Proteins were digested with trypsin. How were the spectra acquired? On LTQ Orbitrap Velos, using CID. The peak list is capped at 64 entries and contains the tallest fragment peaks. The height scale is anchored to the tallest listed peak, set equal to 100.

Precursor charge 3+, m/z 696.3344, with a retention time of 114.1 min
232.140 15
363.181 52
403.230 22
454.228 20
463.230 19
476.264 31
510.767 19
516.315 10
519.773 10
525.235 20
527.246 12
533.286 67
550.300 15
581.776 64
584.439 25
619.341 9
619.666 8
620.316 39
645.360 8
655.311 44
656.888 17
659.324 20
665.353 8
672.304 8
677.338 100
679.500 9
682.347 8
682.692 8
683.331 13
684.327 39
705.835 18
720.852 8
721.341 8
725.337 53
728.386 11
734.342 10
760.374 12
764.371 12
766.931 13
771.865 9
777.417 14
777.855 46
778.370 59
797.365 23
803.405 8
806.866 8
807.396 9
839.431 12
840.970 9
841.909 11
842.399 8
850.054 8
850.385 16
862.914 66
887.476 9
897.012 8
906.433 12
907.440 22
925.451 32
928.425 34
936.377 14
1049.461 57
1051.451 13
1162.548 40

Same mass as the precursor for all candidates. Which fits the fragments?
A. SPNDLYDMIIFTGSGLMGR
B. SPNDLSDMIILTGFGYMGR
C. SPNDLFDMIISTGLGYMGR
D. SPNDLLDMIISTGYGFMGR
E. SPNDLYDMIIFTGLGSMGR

SPNDLYDMIIFTGSGLMGR, choice A. In terms of matched b and y ions, the counts are 13 for A, 3 for B, 3 for C, 3 for D and 11 for E.

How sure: firm, 99%
Peak identities: 232.140 y2 | 363.181 y3 | 476.264 y4 | 533.286 y5 | 620.316 y6 | 677.338 y7 | 925.451 y9 | 463.230 y9++ | 519.773 y10++ | 527.246 b5 | 936.377 b8 | 1049.461 b9 | 1162.548 b10 | 659.324 y7-H2O | 760.374 y8-H2O | 907.440 y9-H2O | 454.228 y9-H2O++ | 510.767 y10-H2O++ | 672.304 b6-H2O